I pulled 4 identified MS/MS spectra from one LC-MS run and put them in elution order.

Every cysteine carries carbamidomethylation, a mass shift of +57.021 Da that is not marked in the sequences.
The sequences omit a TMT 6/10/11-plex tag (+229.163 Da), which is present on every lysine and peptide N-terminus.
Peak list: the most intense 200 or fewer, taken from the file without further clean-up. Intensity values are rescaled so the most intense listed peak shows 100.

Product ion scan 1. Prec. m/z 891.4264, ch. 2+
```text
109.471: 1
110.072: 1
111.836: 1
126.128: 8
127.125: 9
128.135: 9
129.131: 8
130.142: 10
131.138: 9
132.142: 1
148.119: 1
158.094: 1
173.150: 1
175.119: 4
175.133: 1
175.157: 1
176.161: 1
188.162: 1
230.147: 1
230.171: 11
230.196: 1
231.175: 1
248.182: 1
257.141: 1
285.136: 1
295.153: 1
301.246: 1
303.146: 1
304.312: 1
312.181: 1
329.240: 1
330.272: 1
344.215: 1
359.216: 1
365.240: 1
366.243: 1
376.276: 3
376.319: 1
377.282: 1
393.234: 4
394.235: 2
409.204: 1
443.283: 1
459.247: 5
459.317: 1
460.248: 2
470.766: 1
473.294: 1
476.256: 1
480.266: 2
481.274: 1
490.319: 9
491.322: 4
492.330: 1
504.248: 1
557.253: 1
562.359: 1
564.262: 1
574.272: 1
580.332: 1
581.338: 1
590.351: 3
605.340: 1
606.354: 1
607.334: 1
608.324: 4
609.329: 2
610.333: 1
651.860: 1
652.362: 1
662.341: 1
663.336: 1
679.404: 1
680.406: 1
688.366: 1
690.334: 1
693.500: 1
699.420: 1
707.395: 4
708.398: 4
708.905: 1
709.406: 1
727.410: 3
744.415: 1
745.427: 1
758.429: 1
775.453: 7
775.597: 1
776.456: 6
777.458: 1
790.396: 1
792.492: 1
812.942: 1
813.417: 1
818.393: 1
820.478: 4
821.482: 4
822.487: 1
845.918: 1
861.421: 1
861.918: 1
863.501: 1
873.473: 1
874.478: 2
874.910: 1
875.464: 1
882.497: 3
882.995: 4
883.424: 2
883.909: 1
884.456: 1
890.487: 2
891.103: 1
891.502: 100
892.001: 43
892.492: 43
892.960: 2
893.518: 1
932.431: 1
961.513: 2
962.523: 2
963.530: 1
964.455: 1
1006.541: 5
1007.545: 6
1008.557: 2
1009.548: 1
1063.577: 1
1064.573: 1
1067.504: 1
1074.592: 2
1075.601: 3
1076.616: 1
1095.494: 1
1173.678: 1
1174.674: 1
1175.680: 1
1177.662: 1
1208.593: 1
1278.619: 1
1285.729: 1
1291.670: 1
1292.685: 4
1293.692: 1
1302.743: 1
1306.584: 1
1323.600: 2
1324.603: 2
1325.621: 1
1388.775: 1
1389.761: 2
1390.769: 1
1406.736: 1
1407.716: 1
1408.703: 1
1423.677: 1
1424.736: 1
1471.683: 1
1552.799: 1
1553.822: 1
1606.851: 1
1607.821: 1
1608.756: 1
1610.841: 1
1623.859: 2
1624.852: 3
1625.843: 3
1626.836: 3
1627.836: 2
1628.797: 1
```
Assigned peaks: 175.119 y1 +R, 312.181 y2 +H, 459.247 y3 +F, 574.272 y4 +D, 964.455 y7 +NYL, 1278.619 y9 +WQ, 344.215 b1 +N, 504.248 b2 +C, 690.334 b3 +W, 818.393 b4 +Q, 932.431 b5 +N, 1095.494 b6 +Y, 1208.593 b7 +L, 1323.600 b8 +D, 158.094 y1-NH3, 295.153 y2-NH3, 557.253 y4-NH3, 1306.584 b8-NH3, 476.256 a2, 662.341 a3, 790.396 a4, 1067.504 a6, 110.072 immonium H, 230.171 whole tag, 126.128 tag reporter, 127.125 tag reporter, 128.135 tag reporter, 129.131 tag reporter, 130.142 tag reporter, 131.138 tag reporter, 132.142 tag reporter isotope, 231.175 whole tag isotope, 460.248 y3 isotope, 1324.603 b8 isotope
Shortlist: {"NCWQNYLDFHR": "90%"}
Share of listed intensity explained: 20%
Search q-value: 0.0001
Residues the ladder does not order: none

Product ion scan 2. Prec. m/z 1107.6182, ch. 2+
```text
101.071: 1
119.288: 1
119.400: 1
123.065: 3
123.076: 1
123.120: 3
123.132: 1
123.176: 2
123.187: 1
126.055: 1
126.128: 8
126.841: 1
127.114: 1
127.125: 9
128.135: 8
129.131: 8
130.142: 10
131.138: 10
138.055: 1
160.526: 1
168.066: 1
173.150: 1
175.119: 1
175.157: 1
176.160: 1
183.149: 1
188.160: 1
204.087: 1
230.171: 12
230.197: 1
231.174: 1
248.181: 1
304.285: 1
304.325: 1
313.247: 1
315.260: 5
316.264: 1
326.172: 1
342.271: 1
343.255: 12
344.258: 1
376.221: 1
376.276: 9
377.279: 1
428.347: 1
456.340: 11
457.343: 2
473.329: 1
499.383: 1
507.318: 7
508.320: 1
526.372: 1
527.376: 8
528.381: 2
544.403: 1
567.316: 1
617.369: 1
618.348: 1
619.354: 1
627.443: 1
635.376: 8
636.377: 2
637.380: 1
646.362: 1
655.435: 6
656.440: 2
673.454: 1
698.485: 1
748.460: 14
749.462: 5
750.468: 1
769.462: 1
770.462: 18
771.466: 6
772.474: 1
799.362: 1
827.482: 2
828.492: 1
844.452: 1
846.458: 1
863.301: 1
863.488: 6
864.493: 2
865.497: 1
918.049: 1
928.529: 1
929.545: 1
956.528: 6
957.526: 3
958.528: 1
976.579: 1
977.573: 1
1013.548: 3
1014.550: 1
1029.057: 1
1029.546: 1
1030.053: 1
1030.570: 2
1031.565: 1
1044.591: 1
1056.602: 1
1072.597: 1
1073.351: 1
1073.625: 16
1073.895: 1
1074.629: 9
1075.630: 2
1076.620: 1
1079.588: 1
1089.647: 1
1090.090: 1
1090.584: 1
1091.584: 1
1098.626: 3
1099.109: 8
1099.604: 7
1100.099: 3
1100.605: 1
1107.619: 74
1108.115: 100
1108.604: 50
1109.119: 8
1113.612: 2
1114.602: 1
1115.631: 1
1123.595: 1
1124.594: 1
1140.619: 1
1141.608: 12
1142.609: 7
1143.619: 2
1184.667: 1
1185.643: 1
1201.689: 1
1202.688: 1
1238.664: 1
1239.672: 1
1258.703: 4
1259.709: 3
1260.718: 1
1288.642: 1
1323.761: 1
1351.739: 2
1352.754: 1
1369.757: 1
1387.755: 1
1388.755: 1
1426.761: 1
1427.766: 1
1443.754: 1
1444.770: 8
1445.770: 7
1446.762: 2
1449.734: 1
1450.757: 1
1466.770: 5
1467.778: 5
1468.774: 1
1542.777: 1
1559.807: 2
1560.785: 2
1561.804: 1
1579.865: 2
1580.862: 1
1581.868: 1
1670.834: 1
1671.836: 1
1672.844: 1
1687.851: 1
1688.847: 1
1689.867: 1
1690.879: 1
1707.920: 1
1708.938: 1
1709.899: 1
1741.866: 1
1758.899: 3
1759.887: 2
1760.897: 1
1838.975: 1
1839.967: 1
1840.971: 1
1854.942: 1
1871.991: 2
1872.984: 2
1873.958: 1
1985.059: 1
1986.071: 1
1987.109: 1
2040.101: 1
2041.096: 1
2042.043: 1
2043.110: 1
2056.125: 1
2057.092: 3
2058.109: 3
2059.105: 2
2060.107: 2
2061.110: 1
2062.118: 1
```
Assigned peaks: 376.276 y1 +K, 507.318 y2 +M, 635.376 y3 +Q, 748.460 y4 +I, 863.488 y5 +D, 976.579 y6 +I, 1073.625 y7 +P, 1201.689 y8 +Q, 1258.703 y9 +G, 1387.755 y10 +E, 1444.770 y11 +G, 1559.807 y12 +D, 1687.851 y13 +Q, 1758.899 y14 +A, 1871.991 y15 +L, 343.255 b1 +I, 456.340 b2 +L, 527.376 b3 +A, 655.435 b4 +Q, 770.462 b5 +D, 827.482 b6 +G, 956.528 b7 +E, 1013.548 b8 +G, 1141.608 b9 +Q, 1238.664 b10 +P, 1351.739 b11 +I, 1466.770 b12 +D, 1579.865 b13 +I, 1707.920 b14 +Q, 617.369 y3-H2O, 618.348 y3-NH3, 846.458 y5-NH3, 1056.602 y7-NH3, 1184.667 y8-NH3, 1426.761 y11-H2O, 1542.777 y12-NH3, 1670.834 y13-NH3, 1741.866 y14-NH3, 1854.942 y15-NH3, 1123.595 b9-H2O, 1449.734 b12-NH3, 315.260 a1, 428.347 a2, 499.383 a3, 627.443 a4, 928.529 a7, 1113.612 a9, 1099.109 prec-NH3++, 1107.619 prec++, 326.172 internal PID, 567.316 internal PIDIQ, 101.071 immonium Q, 230.171 whole tag, 126.128 tag reporter, 127.125 tag reporter, 128.135 tag reporter, 129.131 tag reporter, 130.142 tag reporter, 131.138 tag reporter, 231.174 whole tag isotope, 316.264 a1 isotope, 344.258 b1 isotope, 377.279 y1 isotope, 457.343 b2 isotope, 508.320 y2 isotope, 528.381 b3 isotope, 619.354 y3-NH3 isotope, 636.377 y3 isotope, 637.380 y3 2nd isotope, 656.440 b4 isotope, 749.462 y4 isotope, 750.468 y4 2nd isotope, 771.466 b5 isotope, 772.474 b5 2nd isotope, 828.492 b6 isotope, 864.493 y5 isotope, 865.497 y5 2nd isotope, 957.526 b7 isotope, 958.528 b7 2nd isotope, 1014.550 b8 isotope, 1074.629 y7 isotope, 1075.630 y7 2nd isotope, 1099.604 prec-NH3++ isotope, 1100.099 prec-NH3++ 2nd isotope, 1100.605 prec-NH3++ 3rd isotope, 1108.115 prec++ isotope, 1124.594 b9-H2O isotope, 1142.609 b9 isotope, 1143.619 b9 2nd isotope, 1202.688 y8 isotope, 1239.672 b10 isotope, 1259.709 y9 isotope, 1260.718 y9 2nd isotope, 1352.754 b11 isotope, 1388.755 y10 isotope, 1427.766 y11-H2O isotope, 1445.770 y11 isotope, 1446.762 y11 2nd isotope, 1467.778 b12 isotope, 1468.774 b12 2nd isotope, 1580.862 b13 isotope, 1581.868 b13 2nd isotope, 1671.836 y13-NH3 isotope, 1672.844 y13-NH3 2nd isotope, 1688.847 y13 isotope, 1708.938 b14 isotope, 1872.984 y15 isotope
Shortlist: {"ILAQDGEGQPIDIQMK": "99%"}
Share of listed intensity explained: 81%
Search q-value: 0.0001
Residues the ladder does not order: none

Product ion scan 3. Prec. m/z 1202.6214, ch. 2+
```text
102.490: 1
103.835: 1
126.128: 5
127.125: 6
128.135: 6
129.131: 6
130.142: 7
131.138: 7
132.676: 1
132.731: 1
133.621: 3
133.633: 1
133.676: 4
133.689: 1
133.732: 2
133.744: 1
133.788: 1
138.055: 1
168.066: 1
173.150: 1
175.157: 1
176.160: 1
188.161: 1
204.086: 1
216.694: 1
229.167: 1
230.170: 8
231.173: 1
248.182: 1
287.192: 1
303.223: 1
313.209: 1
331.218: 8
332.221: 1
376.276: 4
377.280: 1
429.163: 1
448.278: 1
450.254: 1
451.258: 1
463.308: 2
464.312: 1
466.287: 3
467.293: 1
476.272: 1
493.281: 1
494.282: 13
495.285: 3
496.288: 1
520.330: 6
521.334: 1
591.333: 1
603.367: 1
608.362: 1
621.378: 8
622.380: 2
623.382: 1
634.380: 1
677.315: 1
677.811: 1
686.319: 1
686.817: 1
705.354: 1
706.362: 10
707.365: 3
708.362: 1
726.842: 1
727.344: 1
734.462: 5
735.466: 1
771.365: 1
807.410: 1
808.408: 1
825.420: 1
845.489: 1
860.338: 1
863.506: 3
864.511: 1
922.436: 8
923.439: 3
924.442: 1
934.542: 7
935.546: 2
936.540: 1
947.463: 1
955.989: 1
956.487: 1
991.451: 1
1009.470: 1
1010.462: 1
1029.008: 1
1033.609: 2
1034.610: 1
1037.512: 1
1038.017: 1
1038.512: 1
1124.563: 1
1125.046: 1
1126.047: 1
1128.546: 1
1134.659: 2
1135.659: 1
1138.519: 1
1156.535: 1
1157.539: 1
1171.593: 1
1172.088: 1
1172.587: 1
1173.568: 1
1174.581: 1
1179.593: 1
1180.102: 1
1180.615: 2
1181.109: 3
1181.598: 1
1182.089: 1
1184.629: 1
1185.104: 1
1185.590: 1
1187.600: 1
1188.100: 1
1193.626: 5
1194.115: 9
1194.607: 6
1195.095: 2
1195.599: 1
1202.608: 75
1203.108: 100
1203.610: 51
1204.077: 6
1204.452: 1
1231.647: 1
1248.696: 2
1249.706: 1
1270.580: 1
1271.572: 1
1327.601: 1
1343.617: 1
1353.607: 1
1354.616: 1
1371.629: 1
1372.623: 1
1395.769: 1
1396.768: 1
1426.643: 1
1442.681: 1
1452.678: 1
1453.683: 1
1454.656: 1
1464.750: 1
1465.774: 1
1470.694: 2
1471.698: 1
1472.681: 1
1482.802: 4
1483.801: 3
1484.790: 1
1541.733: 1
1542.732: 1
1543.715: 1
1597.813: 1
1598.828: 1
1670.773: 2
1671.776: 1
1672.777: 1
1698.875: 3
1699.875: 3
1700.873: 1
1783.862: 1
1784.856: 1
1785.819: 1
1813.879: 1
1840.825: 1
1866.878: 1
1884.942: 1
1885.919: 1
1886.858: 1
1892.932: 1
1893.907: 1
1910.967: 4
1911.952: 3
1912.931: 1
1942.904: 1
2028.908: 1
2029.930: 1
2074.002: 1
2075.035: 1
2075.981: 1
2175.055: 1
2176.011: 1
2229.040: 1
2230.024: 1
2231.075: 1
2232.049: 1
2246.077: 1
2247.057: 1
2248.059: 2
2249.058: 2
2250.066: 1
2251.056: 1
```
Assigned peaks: 376.276 y1 +K, 463.308 y2 +S, 520.330 y3 +G, 621.378 y4 +T, 734.462 y5 +I, 863.506 y6 +E, 934.542 y7 +A, 1033.609 y8 +V, 1134.659 y9 +T, 1248.696 y10 +N, 1395.769 y11 +F, 1482.802 y12 +S, 1698.875 y14 +TD, 1910.967 y16 +PD, 955.989 y16++, 2074.002 y17 +Y, 1037.512 y17++, 331.218 b1 +T, 494.282 b2 +Y, 591.333 b3 +P, 706.362 b4 +D, 807.410 b5 +T, 922.436 b6 +D, 1009.470 b7 +S, 1156.535 b8 +F, 1270.580 b9 +N, 1371.629 b10 +T, 1470.694 b11 +V, 1541.733 b12 +A, 1670.773 b13 +E, 1783.862 b14 +I, 603.367 y4-H2O, 845.489 y6-H2O, 1465.774 y12-NH3, 1892.932 y16-H2O, 947.463 y16-NH3++, 1029.008 y17-NH3++, 476.272 b2-H2O, 991.451 b7-H2O, 1138.519 b8-H2O, 1353.607 b10-H2O, 1452.678 b11-H2O, 303.223 a1, 466.287 a2, 1128.546 a8, 1194.115 prec-NH3++, 429.163 internal PDTD, 230.170 whole tag, 126.128 tag reporter, 127.125 tag reporter, 128.135 tag reporter, 129.131 tag reporter, 130.142 tag reporter, 131.138 tag reporter, 231.173 whole tag isotope, 332.221 b1 isotope, 377.280 y1 isotope, 464.312 y2 isotope, 467.293 a2 isotope, 495.285 b2 isotope, 496.288 b2 2nd isotope, 521.334 y3 isotope, 622.380 y4 isotope, 623.382 y4 2nd isotope, 707.365 b4 isotope, 708.362 b4 2nd isotope, 735.466 y5 isotope, 808.408 b5 isotope, 864.511 y6 isotope, 923.439 b6 isotope, 924.442 b6 2nd isotope, 935.546 y7 isotope, 956.487 y16++ isotope, 1034.610 y8 isotope, 1038.017 y17++ isotope, 1038.512 y17++ 2nd isotope, 1135.659 y9 isotope, 1157.539 b8 isotope, 1194.607 prec-NH3++ isotope, 1249.706 y10 isotope, 1354.616 b10-H2O isotope, 1372.623 b10 isotope, 1396.768 y11 isotope, 1453.683 b11-H2O isotope, 1471.698 b11 isotope, 1483.801 y12 isotope, 1542.732 b12 isotope, 1671.776 b13 isotope, 1672.777 b13 2nd isotope, 1699.875 y14 isotope, 1700.873 y14 2nd isotope, 1784.856 b14 isotope
Shortlist: {"TYPDTDSFNTVAEITGSK": "99%"}
Share of listed intensity explained: 41%
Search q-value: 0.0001
Residues the ladder does not order: none

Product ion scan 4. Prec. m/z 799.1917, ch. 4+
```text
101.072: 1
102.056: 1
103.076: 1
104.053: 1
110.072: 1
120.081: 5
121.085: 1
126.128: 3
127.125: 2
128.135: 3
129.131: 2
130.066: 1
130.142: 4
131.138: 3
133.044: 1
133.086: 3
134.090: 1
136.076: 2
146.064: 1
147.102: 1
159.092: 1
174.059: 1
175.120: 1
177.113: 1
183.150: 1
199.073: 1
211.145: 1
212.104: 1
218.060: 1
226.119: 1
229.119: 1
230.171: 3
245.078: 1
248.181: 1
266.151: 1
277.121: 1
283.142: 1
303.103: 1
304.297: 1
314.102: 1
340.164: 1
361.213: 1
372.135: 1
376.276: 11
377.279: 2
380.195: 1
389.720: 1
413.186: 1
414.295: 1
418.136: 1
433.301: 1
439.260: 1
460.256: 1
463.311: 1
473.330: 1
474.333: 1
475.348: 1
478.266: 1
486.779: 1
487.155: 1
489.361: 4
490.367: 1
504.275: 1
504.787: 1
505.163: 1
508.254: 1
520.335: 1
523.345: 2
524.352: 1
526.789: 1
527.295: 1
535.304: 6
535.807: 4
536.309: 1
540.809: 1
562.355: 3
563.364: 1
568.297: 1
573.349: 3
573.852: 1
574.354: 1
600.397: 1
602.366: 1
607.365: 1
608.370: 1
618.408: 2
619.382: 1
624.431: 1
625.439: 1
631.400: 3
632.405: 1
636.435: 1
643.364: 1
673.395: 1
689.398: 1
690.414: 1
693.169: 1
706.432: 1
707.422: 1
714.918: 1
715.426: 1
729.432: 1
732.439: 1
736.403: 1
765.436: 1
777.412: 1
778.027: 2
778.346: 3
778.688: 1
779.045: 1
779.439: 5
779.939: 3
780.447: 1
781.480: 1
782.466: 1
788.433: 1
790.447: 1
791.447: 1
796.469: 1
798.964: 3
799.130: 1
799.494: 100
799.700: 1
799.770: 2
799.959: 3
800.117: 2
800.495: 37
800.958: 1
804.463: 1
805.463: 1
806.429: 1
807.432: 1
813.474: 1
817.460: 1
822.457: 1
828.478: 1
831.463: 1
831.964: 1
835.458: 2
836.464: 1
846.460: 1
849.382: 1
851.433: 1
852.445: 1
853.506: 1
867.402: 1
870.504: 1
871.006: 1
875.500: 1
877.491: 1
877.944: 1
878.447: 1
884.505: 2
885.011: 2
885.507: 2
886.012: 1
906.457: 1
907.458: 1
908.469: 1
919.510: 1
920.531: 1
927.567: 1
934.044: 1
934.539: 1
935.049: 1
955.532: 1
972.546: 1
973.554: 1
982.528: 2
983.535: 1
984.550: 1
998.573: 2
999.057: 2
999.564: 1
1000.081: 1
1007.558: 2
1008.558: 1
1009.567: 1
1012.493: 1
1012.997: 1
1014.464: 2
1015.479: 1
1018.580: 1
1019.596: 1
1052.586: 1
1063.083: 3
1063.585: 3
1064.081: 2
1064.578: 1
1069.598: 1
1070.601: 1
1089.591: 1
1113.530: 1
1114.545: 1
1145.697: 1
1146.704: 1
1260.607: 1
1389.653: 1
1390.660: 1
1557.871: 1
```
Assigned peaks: 376.276 y1 +K, 562.355 y2 +W, 690.414 y3 +Q, 804.463 y4 +N, 875.500 y5 +A, 972.546 y6 +P, 486.779 y6++, 1069.598 y7 +P, 535.304 y7++, 361.213 b1 +M, 788.433 b4 +LQW, 1145.697 b5 +K, 573.349 b5++, 714.918 b7++ +PW, 1557.871 b8 +E, 779.439 b8++, 884.505 b10++ +PL, 934.044 b11++ +V, 998.573 b12++ +E, 1063.083 b13++ +E, 673.395 y3-NH3, 955.532 y6-NH3, 478.266 y6-NH3++, 1052.586 y7-NH3, 526.789 y7-NH3++, 266.151 internal PPA, 283.142 internal PAN, 380.195 internal PPAN, 413.186 internal PWE, 508.254 internal PPANQ, 568.297 internal PLVEE, 101.072 immonium Q, 102.056 immonium E, 104.053 immonium M, 159.092 immonium W, 230.171 whole tag, 126.128 tag reporter, 127.125 tag reporter, 128.135 tag reporter, 129.131 tag reporter, 130.142 tag reporter, 131.138 tag reporter, 377.279 y1 isotope, 527.295 y7-NH3++ isotope, 535.807 y7++ isotope, 536.309 y7++ 2nd isotope, 563.364 y2 isotope, 573.852 b5++ isotope, 574.354 b5++ 2nd isotope, 715.426 b7++ isotope, 779.939 b8++ isotope, 780.447 b8++ 2nd isotope, 805.463 y4 isotope, 885.011 b10++ isotope, 885.507 b10++ 2nd isotope, 886.012 b10++ 3rd isotope, 934.539 b11++ isotope, 935.049 b11++ 2nd isotope, 973.554 y6 isotope, 1063.585 b13++ isotope, 1064.081 b13++ 2nd isotope, 1064.578 b13++ 3rd isotope, 1070.601 y7 isotope, 1146.704 b5 isotope
Shortlist: {"MLQWKPWEPLVEEPPANQWK": "99%"}
Share of listed intensity explained: 29%
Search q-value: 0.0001
Residues the ladder does not order: L2-W4, P6-W7, P9-L10

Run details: Sample from Rattus norvegicus. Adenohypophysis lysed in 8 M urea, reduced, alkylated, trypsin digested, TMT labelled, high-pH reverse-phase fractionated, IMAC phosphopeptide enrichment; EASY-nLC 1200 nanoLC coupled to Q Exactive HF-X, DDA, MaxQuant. Conditions of this sample: material: adenohypophysis; multiplexed conditions: negative control and GnRH (gonadorelin) treated. The proteins had been digested by trypsin. Fragmentation = HCD.